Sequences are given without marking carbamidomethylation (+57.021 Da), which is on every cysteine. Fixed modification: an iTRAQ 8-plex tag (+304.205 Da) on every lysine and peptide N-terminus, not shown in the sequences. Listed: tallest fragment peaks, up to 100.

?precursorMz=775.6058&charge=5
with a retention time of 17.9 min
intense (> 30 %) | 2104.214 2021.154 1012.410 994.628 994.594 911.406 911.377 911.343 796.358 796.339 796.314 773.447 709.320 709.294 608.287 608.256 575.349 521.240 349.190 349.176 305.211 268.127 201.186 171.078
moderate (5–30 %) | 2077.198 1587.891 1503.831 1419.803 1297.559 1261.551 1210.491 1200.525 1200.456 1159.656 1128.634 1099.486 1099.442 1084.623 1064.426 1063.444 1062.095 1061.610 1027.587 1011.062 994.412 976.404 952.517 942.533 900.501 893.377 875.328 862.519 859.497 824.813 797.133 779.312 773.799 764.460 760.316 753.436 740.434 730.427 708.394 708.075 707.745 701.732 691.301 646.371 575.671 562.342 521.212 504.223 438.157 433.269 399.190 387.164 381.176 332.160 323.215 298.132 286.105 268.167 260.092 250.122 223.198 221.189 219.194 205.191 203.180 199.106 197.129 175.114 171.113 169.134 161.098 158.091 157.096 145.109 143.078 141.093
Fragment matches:
- 349.190: y3 +SSR
- 521.240: y5 +GD
- 608.256: y6 +S
- 709.320: y7 +T
- 796.339: y8 +S
- 911.377: y9 +D
- 1012.410: y10 +T
- 1099.442: y11 +S
- 1297.559: y13 +PT
- 433.269: b1 +Q
- 994.628: b3 +EK
- 646.371: b6++ +PAE
- 862.519: b7++ +K
- 575.349: b7+++
- 2021.154: b10 +PAE
- 1061.610: b11++ +T
- 708.075: b11+++
- 740.434: b12+++ +P
- 1159.656: b13++ +V
- 773.447: b13+++
- 797.133: b14+++ +A
- 158.091: y1-NH3
- 332.160: y3-NH3
- 691.301: y7-H2O
- 779.312: y8-NH3
- 893.377: y9-H2O
- 994.412: y10-H2O
- 2104.214: b11-H2O
- 305.211: tag ion
Peptide call: QEKPAEKPAETPVATSPTSTDSTSGDSSR
Estimated confidence: 99%
Modifications: only the fixed ones
Theoretical neutral mass: 3873.0008 Da
Precursor error: -2.1 ppm
Bonds covered: 18 of 28
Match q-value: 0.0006
From protein: UV excision repair protein RAD23 (RAD23B, A0ABI7WU66)
Location: 145-173
Neutral mass: 3872.993 Da
Residues the ladder does not order: E2-K3, P4-E6, P8-E10, T15-S16, P17-T18, G25-D26, S27-R29

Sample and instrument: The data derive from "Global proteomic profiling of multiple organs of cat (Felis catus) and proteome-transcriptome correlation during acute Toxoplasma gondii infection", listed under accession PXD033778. The analysed material came from Felis catus. Sample conditions: time: 7 days post-infection. Digestion protease: trypsin. These spectra were measured on TripleTOF 5600.